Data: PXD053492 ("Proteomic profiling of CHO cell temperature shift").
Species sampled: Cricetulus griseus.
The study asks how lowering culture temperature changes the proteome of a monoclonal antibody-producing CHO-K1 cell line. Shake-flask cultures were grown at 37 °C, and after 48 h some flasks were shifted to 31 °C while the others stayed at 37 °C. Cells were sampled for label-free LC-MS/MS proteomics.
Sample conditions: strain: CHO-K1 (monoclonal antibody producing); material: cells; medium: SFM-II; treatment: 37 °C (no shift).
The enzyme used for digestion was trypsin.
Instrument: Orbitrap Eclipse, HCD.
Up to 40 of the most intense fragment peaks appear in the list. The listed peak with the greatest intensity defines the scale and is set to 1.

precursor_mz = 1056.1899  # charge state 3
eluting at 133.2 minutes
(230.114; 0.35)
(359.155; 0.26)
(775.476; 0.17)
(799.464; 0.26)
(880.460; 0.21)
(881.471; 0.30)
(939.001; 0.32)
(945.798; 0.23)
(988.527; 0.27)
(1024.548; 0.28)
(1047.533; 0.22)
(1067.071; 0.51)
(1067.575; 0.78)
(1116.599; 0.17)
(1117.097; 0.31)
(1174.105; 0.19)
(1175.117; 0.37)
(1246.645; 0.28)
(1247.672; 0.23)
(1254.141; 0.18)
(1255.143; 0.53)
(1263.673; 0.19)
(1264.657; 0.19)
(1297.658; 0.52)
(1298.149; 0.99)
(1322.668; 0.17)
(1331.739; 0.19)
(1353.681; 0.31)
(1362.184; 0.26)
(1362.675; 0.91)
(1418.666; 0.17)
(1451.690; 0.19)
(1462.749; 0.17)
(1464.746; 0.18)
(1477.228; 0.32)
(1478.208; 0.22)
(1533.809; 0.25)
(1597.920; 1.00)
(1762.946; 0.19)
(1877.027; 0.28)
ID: TLTQESC(cam)DVSAVLTQAMEALQDRPVLYK
Est. probability: 90%
Modifications: carbamidomethylation on C7 | Calculated monoisotopic mass: 3165.5686 Da | Bond coverage: 11 of 27 | Species: Cricetulus griseus
Interpreted peaks: y23^2+ iso1 at 1298.149 | y19^2+ iso1 at 1067.575 | y23^2+ at 1297.658 | y19^2+ at 1067.071 | y24-17^2+ at 1353.681 | y20^2+ iso1 at 1117.097 | int TQE at 359.155 | y24^2+ at 1362.184 | y13 at 1533.809 | y15 at 1762.946 | y21^2+ at 1174.105 | y11 at 1331.739 | y22^2+ at 1254.141 | y20^2+ at 1116.599 | y6 at 775.476 | y12 at 1462.749